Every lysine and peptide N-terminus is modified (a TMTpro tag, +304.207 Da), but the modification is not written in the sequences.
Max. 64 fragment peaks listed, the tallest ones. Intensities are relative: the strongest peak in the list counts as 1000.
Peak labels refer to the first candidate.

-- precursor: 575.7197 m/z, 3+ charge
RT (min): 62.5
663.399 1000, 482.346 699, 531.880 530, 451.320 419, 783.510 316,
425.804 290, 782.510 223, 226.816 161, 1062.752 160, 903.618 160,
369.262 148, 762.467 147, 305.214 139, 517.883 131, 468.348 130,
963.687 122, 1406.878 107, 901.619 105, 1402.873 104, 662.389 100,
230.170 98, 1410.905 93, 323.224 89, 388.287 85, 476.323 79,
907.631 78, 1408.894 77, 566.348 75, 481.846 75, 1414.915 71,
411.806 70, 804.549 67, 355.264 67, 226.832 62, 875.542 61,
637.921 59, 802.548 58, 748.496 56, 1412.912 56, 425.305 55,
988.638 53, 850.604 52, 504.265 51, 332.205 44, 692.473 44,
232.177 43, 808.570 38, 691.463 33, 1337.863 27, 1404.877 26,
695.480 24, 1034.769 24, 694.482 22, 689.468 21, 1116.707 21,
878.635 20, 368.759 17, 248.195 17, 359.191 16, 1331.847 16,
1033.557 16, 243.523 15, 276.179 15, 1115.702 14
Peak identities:
451.32,y1
566.35,y2
663.40,y3
332.21,y3++
762.47,y4
988.64,y6
369.26,b1++
850.60,b2
425.80,b2++
963.69,b3
482.35,b3++
1062.75,b4
531.88,b4++
637.92,b6++
305.21,cleaved tag
First choice: KLLVPDK - 99%
Modified residues: only the fixed ones
Elemental formula: C62[13C]21H144N12[15N]6O19
Precursor mass error: -0.5 ppm
Matched intensity: 54%
Backbone bonds with an ion: 6 of 6
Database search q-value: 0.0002
Source protein: FecR protein domain-containing protein (Bd1118, Q6MNW2)
Species: Bdellovibrio bacteriovorus
Stretches of unproven order: none

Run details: The sample derives from Bdellovibrio bacteriovorus HD100. Conditions of this sample: strain: HD100 and K-12 MG1655; material: cell pellet; genotype: wild type; medium: Ca/HEPES buffer. Enzyme: trypsin. Spectra from Orbitrap Fusion Lumos.